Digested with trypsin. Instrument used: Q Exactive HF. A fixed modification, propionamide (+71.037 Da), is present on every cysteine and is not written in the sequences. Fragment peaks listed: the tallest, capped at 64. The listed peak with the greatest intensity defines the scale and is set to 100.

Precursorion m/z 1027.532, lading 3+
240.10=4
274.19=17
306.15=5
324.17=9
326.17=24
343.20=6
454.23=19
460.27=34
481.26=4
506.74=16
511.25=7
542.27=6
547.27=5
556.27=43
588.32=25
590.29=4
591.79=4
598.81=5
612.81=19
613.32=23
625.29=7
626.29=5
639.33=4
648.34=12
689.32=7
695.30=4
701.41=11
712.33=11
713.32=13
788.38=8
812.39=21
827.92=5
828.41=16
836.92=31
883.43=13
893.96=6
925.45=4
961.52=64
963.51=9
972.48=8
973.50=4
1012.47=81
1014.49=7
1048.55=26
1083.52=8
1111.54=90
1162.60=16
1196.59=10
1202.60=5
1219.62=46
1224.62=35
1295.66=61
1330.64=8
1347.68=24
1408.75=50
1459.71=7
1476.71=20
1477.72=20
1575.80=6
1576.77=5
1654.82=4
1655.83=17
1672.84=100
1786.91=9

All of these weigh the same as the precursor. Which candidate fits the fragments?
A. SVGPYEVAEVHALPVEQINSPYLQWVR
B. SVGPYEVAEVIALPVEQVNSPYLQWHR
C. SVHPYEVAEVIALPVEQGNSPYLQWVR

Option C. Count the b and y ions that match: 8 for A, 2 for B and 27 for C.

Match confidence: confident, 99%
Assignments: 1672.84 y(14)+ | 1111.54 b(10)+ | 1012.47 b(9)+ | 961.52 y(7)+ | 1295.66 b(12)+ | 1408.75 b(13)+ | 1219.62 y(10)+ | 556.27 b(10)++ | 1224.62 b(11)+ | 460.27 y(3)+ | 836.92 y(14)++ | 1048.55 y(8)+ | 588.32 y(4)+ | 326.17 PVE internal | 1347.68 y(11)+ | 613.32 b(11)++ isotope | 812.39 b(7)+ | 1477.72 y(12)+ isotope | 1476.71 y(12)+ | 454.23 PVEQ internal | 612.81 b(11)++ | 1655.83 y(14)-NH3+ | 274.19 y(2)+ | 506.74 b(9)++ | 828.41 y(14)-NH3++ | 1162.60 y(9)+ | 883.43 b(8)+ | 713.32 b(6)+ | 648.34 b(12)++ | 701.41 y(5)+ | 324.17 b(3)+ | 1330.64 y(11)-NH3+ | 511.25 PVEQG internal | 625.29 PVEQGN internal | 689.32 PYEVAE internal | 1575.80 y(13)+ | 547.27 b(10)-H2O++ | 1202.60 y(10)-NH3+ | 827.92 y(14)-H2O++ | 306.15 b(3)-H2O+ | 481.26 y(7)++ | 639.33 b(12)-H2O++ | 1654.82 y(14)-H2O+